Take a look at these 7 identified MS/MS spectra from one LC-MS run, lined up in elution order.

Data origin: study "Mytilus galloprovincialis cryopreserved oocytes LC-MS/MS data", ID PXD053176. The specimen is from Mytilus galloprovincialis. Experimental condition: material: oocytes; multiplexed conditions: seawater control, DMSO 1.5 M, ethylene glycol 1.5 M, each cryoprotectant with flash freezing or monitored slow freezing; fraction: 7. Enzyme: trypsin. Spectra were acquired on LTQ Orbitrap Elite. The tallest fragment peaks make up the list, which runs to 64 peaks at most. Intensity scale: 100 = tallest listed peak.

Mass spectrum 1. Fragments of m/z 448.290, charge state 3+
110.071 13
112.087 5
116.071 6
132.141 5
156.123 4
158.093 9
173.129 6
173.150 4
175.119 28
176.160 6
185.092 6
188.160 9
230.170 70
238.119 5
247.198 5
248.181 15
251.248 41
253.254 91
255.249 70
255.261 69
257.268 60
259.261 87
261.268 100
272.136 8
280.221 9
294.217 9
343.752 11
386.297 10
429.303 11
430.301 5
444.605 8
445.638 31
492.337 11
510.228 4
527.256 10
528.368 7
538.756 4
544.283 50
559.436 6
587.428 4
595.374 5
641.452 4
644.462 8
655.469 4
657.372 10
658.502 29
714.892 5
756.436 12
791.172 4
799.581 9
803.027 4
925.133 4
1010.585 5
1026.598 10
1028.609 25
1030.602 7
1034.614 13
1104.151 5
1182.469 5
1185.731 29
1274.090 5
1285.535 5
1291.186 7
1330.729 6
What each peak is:
* 175.119 = y1 +R
* 544.283 = y5
* 657.372 = y6 +I
* 756.436 = y7 +V
* 587.428 = b1 +[TMT6plex]-K[TMT6plex]
* 294.217 = b1²⁺
* 343.752 = b2²⁺ +V
* 799.581 = b3 +I
* 492.337 = b5²⁺ +PS
* 158.093 = y1-NH3
* 272.136 = y2-NH3
* 527.256 = y5-NH3
* 559.436 = a1
* 658.502 = a2
* 112.087 = imm(R-NH3)
* 230.170 = cleaved tag
Ranking:
  [TMT6plex]-K[TMT6plex]VIPSANR (90%)
Intensity explained: 25%

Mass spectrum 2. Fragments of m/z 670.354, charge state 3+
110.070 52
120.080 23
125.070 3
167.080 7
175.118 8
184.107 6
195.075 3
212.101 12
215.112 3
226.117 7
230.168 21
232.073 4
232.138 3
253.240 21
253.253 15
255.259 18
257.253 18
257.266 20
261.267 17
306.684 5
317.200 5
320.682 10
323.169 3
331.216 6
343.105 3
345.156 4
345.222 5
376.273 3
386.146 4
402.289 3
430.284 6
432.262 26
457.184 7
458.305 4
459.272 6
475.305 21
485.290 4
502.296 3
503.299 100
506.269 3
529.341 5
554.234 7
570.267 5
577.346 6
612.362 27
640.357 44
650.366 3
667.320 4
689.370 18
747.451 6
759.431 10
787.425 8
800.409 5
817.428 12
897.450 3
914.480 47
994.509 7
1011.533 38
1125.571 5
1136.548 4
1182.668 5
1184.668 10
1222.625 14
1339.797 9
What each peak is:
* 175.118 = y1 +R
* 232.138 = y2 +G
* 345.222 = y3 +L
* 458.305 = y4 +I
* 529.341 = y5 +A
* 689.370 = y6 +C[Carbamidomethyl]
* 817.428 = y7 +Q
* 914.480 = y8 +P
* 1011.533 = y9 +P
* 506.269 = y9²⁺
* 1125.571 = y10 +N
* 1222.625 = y11 +P
* 331.216 = b1 +[TMT6plex]-T
* 432.262 = b2 +T
* 503.299 = b3 +A
* 640.357 = b4 +H
* 320.682 = b4²⁺
* 787.425 = b5 +F
* 215.112 = y2-NH3
* 800.409 = y7-NH3
* 897.450 = y8-NH3
* 994.509 = y9-NH3
* 485.290 = b3-H2O
* 475.305 = a3
* 612.362 = a4
* 759.431 = a5
* 184.107 = int PN-CO
* 212.101 = int PN
* 226.117 = int PQ
* 232.073 = int C[Carbamidomethyl]A
* 323.169 = int PPQ
* 345.156 = int C[Carbamidomethyl]AI
* 386.146 = int PQC[Carbamidomethyl]
* 457.184 = int PQC[Carbamidomethyl]A
* 554.234 = int PPQC[Carbamidomethyl]A
* 570.267 = int PQC[Carbamidomethyl]AI
* 667.320 = int PPQC[Carbamidomethyl]AI
* 110.070 = imm(H)
* 120.080 = imm(F)
* 230.168 = cleaved tag
Ranking:
  [TMT6plex]-TTAHFPNPPQC[Carbamidomethyl]AILGR (99%)
Intensity explained: 75%

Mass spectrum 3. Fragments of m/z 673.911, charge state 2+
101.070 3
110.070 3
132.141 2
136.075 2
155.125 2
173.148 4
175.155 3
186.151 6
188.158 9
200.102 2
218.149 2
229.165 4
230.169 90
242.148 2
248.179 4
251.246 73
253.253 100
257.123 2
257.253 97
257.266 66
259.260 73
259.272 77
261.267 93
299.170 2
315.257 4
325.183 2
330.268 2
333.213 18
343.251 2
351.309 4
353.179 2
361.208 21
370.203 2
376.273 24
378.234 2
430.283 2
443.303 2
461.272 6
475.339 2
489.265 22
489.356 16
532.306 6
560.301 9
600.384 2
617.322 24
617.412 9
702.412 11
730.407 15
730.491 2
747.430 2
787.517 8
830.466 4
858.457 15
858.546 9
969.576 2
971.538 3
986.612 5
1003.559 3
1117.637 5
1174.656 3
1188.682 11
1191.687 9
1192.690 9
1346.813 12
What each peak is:
* 376.273 = y1 +K[TMT6plex]
* 489.356 = y2 +L
* 617.412 = y3 +Q
* 730.491 = y4 +L
* 787.517 = y5 +G
* 858.546 = y6 +A
* 986.612 = y7 +Q
* 361.208 = b1 +[TMT6plex]-M
* 489.265 = b2 +Q
* 560.301 = b3 +A
* 617.322 = b4 +G
* 730.407 = b5 +L
* 858.457 = b6 +Q
* 971.538 = b7 +L
* 600.384 = y3-NH3
* 969.576 = y7-NH3
* 333.213 = a1
* 461.272 = a2
* 532.306 = a3
* 702.412 = a5
* 830.466 = a6
* 1346.813 = precursor
* 242.148 = int AGL
* 257.123 = int QAG
* 299.170 = int GLQ
* 370.203 = int QAGL
* 101.070 = imm(Q)
* 230.169 = cleaved tag
Ranking:
  [TMT6plex]-MQAGLQLK[TMT6plex] (99%)
Intensity explained: 33%

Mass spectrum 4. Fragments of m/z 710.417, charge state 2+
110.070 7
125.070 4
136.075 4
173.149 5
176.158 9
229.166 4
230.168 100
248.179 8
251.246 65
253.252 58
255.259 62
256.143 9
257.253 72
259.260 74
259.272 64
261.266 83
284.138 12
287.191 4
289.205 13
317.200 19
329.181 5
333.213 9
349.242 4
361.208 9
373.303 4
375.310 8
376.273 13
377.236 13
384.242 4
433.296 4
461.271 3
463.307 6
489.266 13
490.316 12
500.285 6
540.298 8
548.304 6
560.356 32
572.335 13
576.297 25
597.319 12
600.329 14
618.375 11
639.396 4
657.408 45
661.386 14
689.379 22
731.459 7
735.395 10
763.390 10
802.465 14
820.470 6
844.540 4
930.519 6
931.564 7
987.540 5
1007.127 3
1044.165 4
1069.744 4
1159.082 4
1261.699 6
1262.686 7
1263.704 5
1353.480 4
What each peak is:
* 376.273 = y1 +K[TMT6plex]
* 433.296 = y2 +G
* 490.316 = y3 +G
* 618.375 = y4 +Q
* 731.459 = y5 +I
* 844.540 = y6 +L
* 931.564 = y7 +S
* 361.208 = b1 +[TMT6plex]-M
* 489.266 = b2 +Q
* 576.297 = b3 +S
* 689.379 = b4 +L
* 802.465 = b5 +I
* 930.519 = b6 +Q
* 987.540 = b7 +G
* 333.213 = a1
* 461.271 = a2
* 548.304 = a3
* 661.386 = a4
* 230.168 = cleaved tag
Ranking:
  [TMT6plex]-MQSLIQGGK[TMT6plex] (99%)
Intensity explained: 26%

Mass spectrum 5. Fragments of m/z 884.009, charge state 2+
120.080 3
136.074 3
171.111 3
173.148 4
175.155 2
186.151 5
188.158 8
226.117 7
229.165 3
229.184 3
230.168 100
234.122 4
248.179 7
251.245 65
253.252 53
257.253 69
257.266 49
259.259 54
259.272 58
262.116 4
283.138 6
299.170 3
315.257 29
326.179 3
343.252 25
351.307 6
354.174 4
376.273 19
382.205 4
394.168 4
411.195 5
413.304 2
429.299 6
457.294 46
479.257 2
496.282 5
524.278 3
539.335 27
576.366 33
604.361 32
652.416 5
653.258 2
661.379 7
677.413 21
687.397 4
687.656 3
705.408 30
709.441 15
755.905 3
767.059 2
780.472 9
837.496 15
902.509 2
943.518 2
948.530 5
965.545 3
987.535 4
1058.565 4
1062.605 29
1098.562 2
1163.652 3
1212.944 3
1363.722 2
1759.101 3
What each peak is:
* 376.273 = y1 +K[TMT6plex]
* 539.335 = y2 +Y
* 652.416 = y3 +I
* 709.441 = y4 +G
* 780.472 = y5 +A
* 837.496 = y6 +G
* 965.545 = y7 +Q
* 1062.605 = y8 +P
* 1163.652 = y9 +T
* 343.252 = b1 +[TMT6plex]-I
* 457.294 = b2 +N
* 604.361 = b3 +F
* 705.408 = b4 +T
* 987.535 = b7 +PQG
* 1058.565 = b8 +A
* 948.530 = y7-NH3
* 687.397 = b4-H2O
* 1098.562 = b9-NH3
* 315.257 = a1
* 429.299 = a2
* 576.366 = a3
* 677.413 = a4
* 283.138 = int PQG
* 299.170 = int GAGI
* 354.174 = int PQGA
* 411.195 = int PQGAG
* 524.278 = int PQGAGI
* 120.080 = imm(F)
* 136.074 = imm(Y)
* 230.168 = cleaved tag
Ranking:
  [TMT6plex]-INFTPQGAGIYK[TMT6plex] (99%)
Intensity explained: 52%

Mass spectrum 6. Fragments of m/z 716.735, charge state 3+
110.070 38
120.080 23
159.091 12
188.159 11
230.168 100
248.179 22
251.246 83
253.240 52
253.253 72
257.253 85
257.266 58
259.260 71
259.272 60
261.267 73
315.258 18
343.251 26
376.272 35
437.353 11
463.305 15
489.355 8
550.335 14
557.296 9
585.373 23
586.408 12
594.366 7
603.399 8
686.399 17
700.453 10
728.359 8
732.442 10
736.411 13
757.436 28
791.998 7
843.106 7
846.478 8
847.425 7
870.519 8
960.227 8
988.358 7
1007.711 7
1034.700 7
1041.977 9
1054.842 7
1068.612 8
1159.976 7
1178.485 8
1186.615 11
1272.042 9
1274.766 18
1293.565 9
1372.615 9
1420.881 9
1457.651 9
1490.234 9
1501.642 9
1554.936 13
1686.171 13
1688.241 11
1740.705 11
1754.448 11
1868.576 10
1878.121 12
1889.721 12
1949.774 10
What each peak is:
* 376.272 = y1 +K[TMT6plex]
* 463.305 = y2 +S
* 550.335 = y3 +S
* 736.411 = y4 +W
* 343.251 = b1 +[TMT6plex]-L
* 686.399 = b5
* 757.436 = b6 +A
* 870.519 = b7 +I
* 1186.615 = b10 +DSN
* 315.258 = a1
* 159.091 = imm(W)
* 230.168 = cleaved tag
Ranking:
  [TMT6plex]-LNTGAAIDSNLIWSSK[TMT6plex] (99%)
Intensity explained: 22%

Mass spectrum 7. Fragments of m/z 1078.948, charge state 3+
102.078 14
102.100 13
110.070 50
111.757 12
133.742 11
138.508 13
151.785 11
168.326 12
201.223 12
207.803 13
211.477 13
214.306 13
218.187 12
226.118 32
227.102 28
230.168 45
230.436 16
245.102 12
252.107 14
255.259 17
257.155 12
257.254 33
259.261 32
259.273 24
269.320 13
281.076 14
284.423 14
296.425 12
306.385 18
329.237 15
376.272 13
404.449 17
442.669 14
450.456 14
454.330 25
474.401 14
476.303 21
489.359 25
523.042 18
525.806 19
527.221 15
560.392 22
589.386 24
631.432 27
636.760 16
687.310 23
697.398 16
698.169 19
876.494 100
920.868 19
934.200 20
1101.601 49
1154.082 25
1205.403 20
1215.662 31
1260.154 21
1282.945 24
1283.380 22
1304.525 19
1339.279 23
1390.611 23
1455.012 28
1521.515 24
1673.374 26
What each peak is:
* 376.272 = y1 +K[TMT6plex]
* 489.359 = y2 +I
* 560.392 = y3 +A
* 631.432 = y4 +A
* 329.237 = b1 +[TMT6plex]-V
* 476.303 = b2 +F
* 589.386 = b3 +I
* 876.494 = b6 +SAE
* 1101.601 = b9 +PAG
* 226.118 = int PAG
* 527.221 = int PEYH
* 110.070 = imm(H)
* 230.168 = cleaved tag
Ranking:
  [TMT6plex]-VFISAEPAGLPEYHIIPQGILEAAIK[TMT6plex] (90%)
Intensity explained: 32%